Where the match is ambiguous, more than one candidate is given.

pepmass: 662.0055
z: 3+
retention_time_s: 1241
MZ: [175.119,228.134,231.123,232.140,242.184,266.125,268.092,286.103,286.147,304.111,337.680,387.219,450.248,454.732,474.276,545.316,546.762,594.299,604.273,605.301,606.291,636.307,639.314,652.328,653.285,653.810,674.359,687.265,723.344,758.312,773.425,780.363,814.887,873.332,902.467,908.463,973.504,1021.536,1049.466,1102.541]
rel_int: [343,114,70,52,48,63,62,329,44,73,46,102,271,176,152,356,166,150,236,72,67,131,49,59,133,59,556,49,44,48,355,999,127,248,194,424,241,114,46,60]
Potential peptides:
  VQKHQNFEAEVEANKGR, near certain, 99%
Modified residues: none; Formula: C84H134N28O28; Calculated mass: 1982.9922 Da; Error: +1.2 ppm; Cleavages seen: 11 of 16; Stretches of unproven order: V1-Q2, H4-F7, N14-K15
Annotation: y1 at 175.119, y2 at 232.140, y4 at 474.276, y5 at 545.316, y6 at 674.359, y6²⁺ at 337.680, y7 at 773.425, y7²⁺ at 387.219, y8 at 902.467, y9 at 973.504, y10 at 1102.541, y14²⁺ at 814.887, b2 at 228.134, b10²⁺ at 606.291
Further peaks fit a co-eluting peptide: DSTLKGEYQQR, 2+, precursor 662.83. Ions: b3 at 304.111, y4 at 594.299, y5 at 723.344, y6 at 780.363, y8 at 1021.536

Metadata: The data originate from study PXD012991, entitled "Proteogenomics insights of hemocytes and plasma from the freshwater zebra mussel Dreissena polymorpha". The sample analysed here came from Dreissena polymorpha. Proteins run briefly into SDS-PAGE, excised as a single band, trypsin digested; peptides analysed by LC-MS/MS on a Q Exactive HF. Digestion was done with trypsin.